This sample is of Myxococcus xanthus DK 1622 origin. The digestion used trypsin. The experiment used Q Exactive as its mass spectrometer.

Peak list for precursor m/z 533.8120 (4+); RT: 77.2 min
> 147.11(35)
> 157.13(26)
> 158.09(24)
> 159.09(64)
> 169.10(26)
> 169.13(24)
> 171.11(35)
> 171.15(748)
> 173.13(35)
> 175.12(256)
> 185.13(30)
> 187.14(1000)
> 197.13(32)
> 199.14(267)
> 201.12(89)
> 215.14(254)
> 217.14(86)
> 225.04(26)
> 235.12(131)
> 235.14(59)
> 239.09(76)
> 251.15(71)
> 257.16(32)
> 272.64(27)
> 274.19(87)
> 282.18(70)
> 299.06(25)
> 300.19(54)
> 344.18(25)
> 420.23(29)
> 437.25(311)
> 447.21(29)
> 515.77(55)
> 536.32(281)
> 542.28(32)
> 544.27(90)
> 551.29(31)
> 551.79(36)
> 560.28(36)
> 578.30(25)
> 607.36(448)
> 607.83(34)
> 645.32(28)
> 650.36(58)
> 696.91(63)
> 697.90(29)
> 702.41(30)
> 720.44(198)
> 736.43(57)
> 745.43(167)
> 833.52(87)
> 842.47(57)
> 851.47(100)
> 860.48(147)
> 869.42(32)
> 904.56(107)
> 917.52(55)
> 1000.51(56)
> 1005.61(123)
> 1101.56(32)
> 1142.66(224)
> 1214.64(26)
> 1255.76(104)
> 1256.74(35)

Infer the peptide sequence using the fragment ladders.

The precursor at m/z 533.8120 with charge 4+ has a neutral mass of 2131.219 Da.

With water plus a proton (19.018) as the starting point, the y ladder from the C-terminus reads:
y1 175.12: +156.10 = R
y2 274.19: +99.07 = V
y3 437.25: +163.06 = Y
y4 536.32: +99.07 = V
y5 607.36: +71.04 = A
y6 720.44: +113.08 = L/I
y7 833.52: +113.08 = L/I
y8 904.56: +71.04 = A
y9 1005.61: +101.05 = T
y10 1142.66: +137.05 = H
y11 1255.76: +113.10 = L/I
Remainder from the last y ion to MH+: 876.47 = a gap, left open

b ions, from the N-terminus, starting at a proton (1.007):
b2 199.14: +198.13 = tentatively V + V
b3 300.19: +101.05 = T

Across the two ladders, b 300.19 to the complement of y 1255.76: 577.28 = a gap, left open

The steps fix {198.13}T{577.28}LHTALLAVYVR, where a mass stands for residues that they leave open. L is written for L/I.

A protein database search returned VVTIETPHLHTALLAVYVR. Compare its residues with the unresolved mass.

VV accounts for the 198.13 gap (calc. 198.137).
IETPH accounts for the 577.28 gap (calc. 577.286).
Peptide mass: 2131.215 Da (calculated).

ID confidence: very strong, 99%
Peak assignments:
ion	m/z
internal AL-28	157.13
y1-17	158.09
internal AV	171.11
a2	171.15
internal VT-28	173.13
y1	175.12
internal AL	185.13
internal TI-28	187.14
internal TI-18	197.13
b2	199.14
internal VT	201.12
internal TI	215.14
internal PH	235.12
internal HL	251.15
y2-17	257.16
y2	274.19
b3-18	282.18
b3	300.19
internal TIE	344.18
y3-17	420.23
y3	437.25
y4	536.32
y5	607.36
b12^2	650.36
y12^2	696.91
b13-18^2	697.90
y6	720.44
y13-18^2	736.43
y13^2	745.43
y7	833.52
y15-18^2	851.47
y15^2	860.48
y8	904.56
y9	1005.61
y10	1142.66
y11	1255.76